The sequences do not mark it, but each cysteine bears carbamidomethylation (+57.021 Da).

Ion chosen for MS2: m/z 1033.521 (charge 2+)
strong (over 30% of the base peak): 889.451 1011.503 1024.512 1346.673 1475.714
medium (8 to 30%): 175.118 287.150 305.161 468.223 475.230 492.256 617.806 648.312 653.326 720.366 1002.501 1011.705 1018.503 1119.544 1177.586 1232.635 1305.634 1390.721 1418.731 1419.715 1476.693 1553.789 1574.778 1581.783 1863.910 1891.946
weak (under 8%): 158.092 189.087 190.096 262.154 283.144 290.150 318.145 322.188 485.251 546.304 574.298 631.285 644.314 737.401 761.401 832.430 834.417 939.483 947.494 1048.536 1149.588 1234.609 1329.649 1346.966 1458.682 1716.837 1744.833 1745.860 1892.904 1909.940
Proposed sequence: TSFRVENLTEGAIYYFR
Posterior probability: 99%
Modified residues: none
Molecular formula: C95H140N24O28
Bonds covered: 14 of 16
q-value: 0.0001
From protein: Titin (Ttn, A2ASS6)
Protein positions: 25961-25977
Measured neutral mass: 2065.027 Da
Stretches of unproven order: T1-S2, F3-R4
Explained peaks:
158.09 → y(1)-NH3
175.12 → y(1)
189.09 → b(2)
305.16 → y(2)-NH3
318.15 → b(3)-H2O
322.19 → y(2)
468.22 → y(3)-NH3
475.23 → b(4)-NH3
485.25 → y(3)
492.26 → b(4)
574.30 → b(5)-NH3
617.81 → b(11)(2+)
631.29 → y(4)-NH3
644.31 → b(12)-H2O(2+)
648.31 → y(4)
653.33 → b(12)(2+)
720.37 → b(6)
761.40 → y(5)
832.43 → y(6)
834.42 → b(7)
889.45 → y(7)
939.48 → y(15)(2+)
947.49 → b(8)
1018.50 → y(8)
1024.51 → prec-H2O(2+)
1048.54 → b(9)
1119.54 → y(9)
1149.59 → a(10)
1177.59 → b(10)
1232.64 → y(10)
1234.61 → b(11)
1305.63 → b(12)
1329.65 → y(11)-NH3
1346.67 → y(11)
1418.73 → b(13)
1458.68 → y(12)-NH3
1475.71 → y(12)
1553.79 → a(14)
1574.78 → y(13)
1581.78 → b(14)
1744.83 → b(15)
1891.95 → b(16)

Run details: Sample source (organism): Mus musculus. Sample details: material: tibialis anterior muscle (pooled); extract: diGly (K-ε-GG) ubiquitin remnant peptide enrichment. Proteins were digested with trypsin. Acquisition: HCD on Orbitrap Fusion Lumos.